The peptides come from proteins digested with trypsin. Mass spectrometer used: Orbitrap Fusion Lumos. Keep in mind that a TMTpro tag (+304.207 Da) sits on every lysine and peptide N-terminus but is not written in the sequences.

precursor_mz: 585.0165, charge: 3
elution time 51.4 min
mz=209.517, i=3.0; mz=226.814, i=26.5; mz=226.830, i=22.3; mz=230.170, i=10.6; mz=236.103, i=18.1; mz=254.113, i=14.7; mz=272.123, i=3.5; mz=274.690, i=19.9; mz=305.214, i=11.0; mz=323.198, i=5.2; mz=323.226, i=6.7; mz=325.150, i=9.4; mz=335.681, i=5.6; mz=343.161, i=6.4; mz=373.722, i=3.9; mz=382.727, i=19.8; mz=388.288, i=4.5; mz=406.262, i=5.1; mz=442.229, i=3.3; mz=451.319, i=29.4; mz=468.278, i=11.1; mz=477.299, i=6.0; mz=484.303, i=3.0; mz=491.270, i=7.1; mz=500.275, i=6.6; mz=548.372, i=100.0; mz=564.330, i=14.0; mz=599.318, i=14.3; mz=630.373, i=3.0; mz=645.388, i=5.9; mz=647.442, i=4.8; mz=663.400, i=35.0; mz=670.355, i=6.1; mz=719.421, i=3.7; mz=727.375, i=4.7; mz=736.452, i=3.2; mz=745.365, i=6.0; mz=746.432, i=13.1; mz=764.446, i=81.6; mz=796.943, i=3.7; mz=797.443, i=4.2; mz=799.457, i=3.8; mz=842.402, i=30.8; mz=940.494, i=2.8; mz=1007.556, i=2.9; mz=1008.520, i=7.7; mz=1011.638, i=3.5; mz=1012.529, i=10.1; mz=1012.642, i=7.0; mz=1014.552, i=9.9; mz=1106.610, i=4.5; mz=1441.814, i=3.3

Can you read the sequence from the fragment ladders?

The precursor's neutral mass is 1752.028 Da, given m/z 585.0165 and charge 3+.

y ladder as read from the C-terminus, with water plus a proton (19.018) as the base:
y1 451.319: +432.301 = K(+304.21)
y2 548.372: +97.053 = P
y3 647.442: +99.070 = V
MH+ exceeds the last y ion by 1105.59, corresponding to a gap (residues unknown)

From a start of one proton (1.007), the b ions read from the N-terminal end:
b1 406.262: +405.255 = T with the terminal +304.21
b2 477.299: +71.037 = A
b3 564.330: +87.031 = S
b4 663.400: +99.070 = V
b5 764.446: +101.046 = T
b(n) 1106.610: +342.164 = perhaps R + W (order unknown)
The gap from the last b ion to the whole peptide (MH+, less water) is 628.41, which corresponds to a gap (residues unknown)

That gives TASVT[342.164]VPK; these steps do not settle the rest.

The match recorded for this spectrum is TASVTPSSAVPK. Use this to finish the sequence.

342.164: PSSA, 342.154 by calculation
Total: 1752.028 Da calculated, 1752.028 Da from the precursor.

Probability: 0.99
Fragment ions:
internal PSS-H2O	254.113
internal PSS	272.123
y2(2+)	274.690
cleaved tag	305.214
internal PSSA	343.161
b1	406.262
internal PSSAV	442.229
y1	451.319
b2	477.299
y2	548.372
b3	564.330
b4-H2O	645.388
y3	647.442
b4	663.400
a5	736.452
b5-H2O	746.432
b5	764.446
b9	1106.610